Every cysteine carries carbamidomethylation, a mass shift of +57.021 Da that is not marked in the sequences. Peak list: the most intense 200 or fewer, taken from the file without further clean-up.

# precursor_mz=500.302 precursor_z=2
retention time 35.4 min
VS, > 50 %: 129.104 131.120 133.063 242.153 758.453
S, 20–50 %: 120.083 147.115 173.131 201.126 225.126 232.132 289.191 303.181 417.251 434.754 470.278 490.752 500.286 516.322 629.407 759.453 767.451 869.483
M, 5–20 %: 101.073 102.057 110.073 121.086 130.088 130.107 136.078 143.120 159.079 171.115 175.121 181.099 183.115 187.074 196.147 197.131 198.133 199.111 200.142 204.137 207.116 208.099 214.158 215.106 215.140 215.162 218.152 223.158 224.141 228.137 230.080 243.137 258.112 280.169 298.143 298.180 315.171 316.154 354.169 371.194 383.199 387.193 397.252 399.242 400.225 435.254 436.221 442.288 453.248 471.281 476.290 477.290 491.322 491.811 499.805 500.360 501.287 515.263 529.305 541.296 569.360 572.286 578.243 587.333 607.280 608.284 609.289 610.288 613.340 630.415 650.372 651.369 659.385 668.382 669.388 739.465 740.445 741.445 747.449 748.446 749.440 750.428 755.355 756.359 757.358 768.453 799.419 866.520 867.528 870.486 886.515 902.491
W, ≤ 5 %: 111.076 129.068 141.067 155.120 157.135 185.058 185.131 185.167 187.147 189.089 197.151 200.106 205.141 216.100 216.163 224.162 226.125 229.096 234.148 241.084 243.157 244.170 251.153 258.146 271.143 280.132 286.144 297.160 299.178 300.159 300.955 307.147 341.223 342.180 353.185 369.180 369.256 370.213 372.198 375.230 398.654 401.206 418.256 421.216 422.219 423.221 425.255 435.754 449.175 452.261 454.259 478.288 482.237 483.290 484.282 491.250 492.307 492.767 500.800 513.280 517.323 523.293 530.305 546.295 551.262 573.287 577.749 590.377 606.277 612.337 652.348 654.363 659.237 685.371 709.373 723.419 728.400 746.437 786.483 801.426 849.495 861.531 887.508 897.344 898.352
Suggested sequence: LQELVQAAK (near certain)
Modified residues: none
Elemental formula: C44H78N12O14
Theoretical neutral mass: 998.5760 Da
Matched intensity: 37%
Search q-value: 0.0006
Protein's organism: Carnobacterium maltaromaticum
Measured neutral mass: 998.589 Da
Peptide ends: one end was not made by the enzyme
Peaks accounted for:
* 758.453 = y7
* 242.153 = b2
* 129.104 = y1-H2O
* 434.754 = y8-H2O(2+)
* 147.115 = y1
* 759.453 = y7 13C
* 869.483 = y8-NH3
* 225.126 = b2-NH3
* 629.407 = y6
* 417.251 = y4
* 516.322 = y5
* 201.126 = y2-NH3
* 289.191 = y3
* 130.088 = y1-NH3
* 214.158 = a2
* 435.254 = y8-H2O(2+) 13C
* 371.194 = b3
* 740.445 = y7-H2O
* 870.486 = y8-NH3 13C
* 886.515 = y8
* 218.152 = y2
* 400.225 = y4-NH3
* 101.073 = imm(Q)
* 200.142 = y2-H2O
* 354.169 = b3-NH3
* 399.242 = y4-H2O
* 630.415 = y6 13C
* 102.057 = imm(E)
* 741.445 = y7-H2O 13C
* 224.141 = b2-H2O
* 130.107 = y1-H2O 13C
* 215.162 = a2 13C
* 299.178 = int(VQA)
* 353.185 = b3-H2O
* 517.323 = y5 13C
* 341.223 = int(LVQ)
* 484.282 = b4
* 243.157 = b2 13C
* 271.143 = int(QAA)
* 418.256 = y4 13C
* 370.213 = int(VQAA)
* 372.198 = b3 13C
* 435.754 = y8-H2O(2+) 13C2

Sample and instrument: Conditions of this sample: material: bacterial cells; medium: meat simulation medium; time: exponential growth phase. Digestion: trypsin. MS2 spectra: HCD, acquired on Q Exactive HF-X.